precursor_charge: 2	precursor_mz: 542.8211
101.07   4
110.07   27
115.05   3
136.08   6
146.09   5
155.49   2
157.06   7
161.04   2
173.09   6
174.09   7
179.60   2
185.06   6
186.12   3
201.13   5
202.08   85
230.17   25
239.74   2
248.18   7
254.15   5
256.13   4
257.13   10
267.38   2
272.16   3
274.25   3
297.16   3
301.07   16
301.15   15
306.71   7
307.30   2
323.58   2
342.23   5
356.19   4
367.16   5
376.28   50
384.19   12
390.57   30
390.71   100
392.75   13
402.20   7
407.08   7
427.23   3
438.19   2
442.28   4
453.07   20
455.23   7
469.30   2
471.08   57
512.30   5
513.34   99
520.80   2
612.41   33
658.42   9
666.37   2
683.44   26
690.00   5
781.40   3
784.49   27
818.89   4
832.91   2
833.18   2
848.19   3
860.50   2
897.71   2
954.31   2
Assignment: SNVTAVHK[TMT6plex] (very high)
PTMs: a TMT 6/10/11-plex tag on K8 | Elemental formula: C44[13C]4H82N13[15N]O14 | Bonds covered: 6 of 7 | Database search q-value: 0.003 | Protein: Isocitrate dehydrogenase [NAD] subunit alpha, mitochondrial (Idh3a, Q9D6R2) | Taxon: Mus musculus | Precursor neutral mass: 1083.628 Da | Residues whose order the peaks leave open: S1-N2
Assigned peaks:
y1	376.28
y2	513.34
y3	612.41
y4	683.44
y4²⁺	342.23
y5	784.49
y5²⁺	392.75
y6²⁺	442.28
b2	202.08
b3	301.15
b4	402.20
b2-NH3	185.06
b4-H2O	384.19
b5-H2O	455.23
a2	174.09
int(TA)	173.09
int(VT)	201.13
int(VTA-H2O)	254.15
int(VTA)	272.16
imm. H	110.07
intact tag	230.17

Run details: Species of origin: Mus musculus. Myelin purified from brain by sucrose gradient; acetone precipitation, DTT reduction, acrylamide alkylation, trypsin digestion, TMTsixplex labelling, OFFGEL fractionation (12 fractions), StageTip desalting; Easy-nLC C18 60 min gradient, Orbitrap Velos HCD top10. Experimental condition: material: brain myelin; mixed conditions: wild type and FA2H knockout at 6, 13 and 17 months. Proteins were proteolysed with trypsin. Spectra from LTQ Orbitrap Velos. Multiply charged fragments may be listed at their singly charged m/z, since the data were charge-deconvoluted.